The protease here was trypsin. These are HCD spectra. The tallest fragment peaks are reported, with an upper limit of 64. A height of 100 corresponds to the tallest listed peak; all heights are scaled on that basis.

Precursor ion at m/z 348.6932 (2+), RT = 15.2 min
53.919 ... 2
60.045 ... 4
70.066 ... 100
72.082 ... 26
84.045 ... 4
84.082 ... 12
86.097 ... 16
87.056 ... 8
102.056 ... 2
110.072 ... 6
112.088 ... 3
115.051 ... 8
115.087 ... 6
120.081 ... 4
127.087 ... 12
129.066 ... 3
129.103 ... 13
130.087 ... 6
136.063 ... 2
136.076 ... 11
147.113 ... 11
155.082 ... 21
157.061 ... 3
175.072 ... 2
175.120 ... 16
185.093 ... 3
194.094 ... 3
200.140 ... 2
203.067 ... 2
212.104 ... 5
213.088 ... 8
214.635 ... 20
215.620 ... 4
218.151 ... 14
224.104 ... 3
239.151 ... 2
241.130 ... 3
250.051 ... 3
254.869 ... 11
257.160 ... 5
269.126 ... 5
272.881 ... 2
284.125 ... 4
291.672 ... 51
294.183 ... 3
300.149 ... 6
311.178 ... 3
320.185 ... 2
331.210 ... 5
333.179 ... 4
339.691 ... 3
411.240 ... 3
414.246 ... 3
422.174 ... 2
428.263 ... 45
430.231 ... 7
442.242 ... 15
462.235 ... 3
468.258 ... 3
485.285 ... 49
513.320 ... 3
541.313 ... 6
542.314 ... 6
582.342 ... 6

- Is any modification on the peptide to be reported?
  No, there is none to report.

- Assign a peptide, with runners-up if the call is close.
  GGPGPGVR (almost certain)

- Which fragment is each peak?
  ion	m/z
y1	175.120
y3	331.210
y4	428.263
y4++	214.635
y5	485.285
y6	582.342
y6++	291.672
y7++	320.185
b2	115.051
b3	212.104
b4	269.126
y2-NH3	257.160
y4-NH3	411.240
y5-NH3	468.258
b3-H2O	194.094
a2	87.056
a4	241.130
parent-H2O++	339.691
internal GP-CO	127.087
internal GP	155.082
imm(P)	70.066
imm(V)	72.082
imm(R-NH3)	112.088
Looks chimeric with: VRGEVAPDAK [z=3] - y1 147.113, y2 218.151, y3 333.179, y4 430.231, b4 442.242, b5 541.313